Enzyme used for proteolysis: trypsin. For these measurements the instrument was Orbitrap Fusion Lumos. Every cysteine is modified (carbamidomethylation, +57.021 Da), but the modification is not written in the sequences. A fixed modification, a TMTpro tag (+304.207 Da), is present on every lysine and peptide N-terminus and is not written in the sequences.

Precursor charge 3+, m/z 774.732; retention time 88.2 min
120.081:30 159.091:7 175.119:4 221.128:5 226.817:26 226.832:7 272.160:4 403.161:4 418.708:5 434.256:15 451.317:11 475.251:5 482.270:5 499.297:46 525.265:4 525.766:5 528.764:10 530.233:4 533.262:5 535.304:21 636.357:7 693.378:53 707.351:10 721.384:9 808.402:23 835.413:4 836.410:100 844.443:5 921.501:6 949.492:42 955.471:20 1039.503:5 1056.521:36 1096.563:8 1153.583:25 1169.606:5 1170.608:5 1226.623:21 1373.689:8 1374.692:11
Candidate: ETWDLFGITFDGHPNLR
Est. probability: 99%
Other possibilities: nothing close
Modifications: only the fixed ones
Molecular formula: C101[13C]7H157N25[15N]2O30
Calculated mass: 2321.1765 Da
Bond coverage: 14 of 16
Order not shown by the fragments: P14-L16
Peaks accounted for: 175.12 is y1; 499.30 is y4; 636.36 is y5; 693.38 is y6; 808.40 is y7; 955.47 is y8; 1056.52 is y9; 528.76 is y9^2; 1169.61 is y10; 1226.62 is y11; 1373.69 is y12; 434.26 is b1; 535.30 is b2; 721.38 is b3; 836.41 is b4; 949.49 is b5; 1096.56 is b6; 1153.58 is b7; 482.27 is y4-NH3; 1039.50 is y9-NH3; 921.50 is a5; 272.16 is internal GIT; 403.16 is internal TWD; 120.08 is imm. F; 159.09 is imm. W; 1170.61 is y10 M+1; 1374.69 is y12 M+1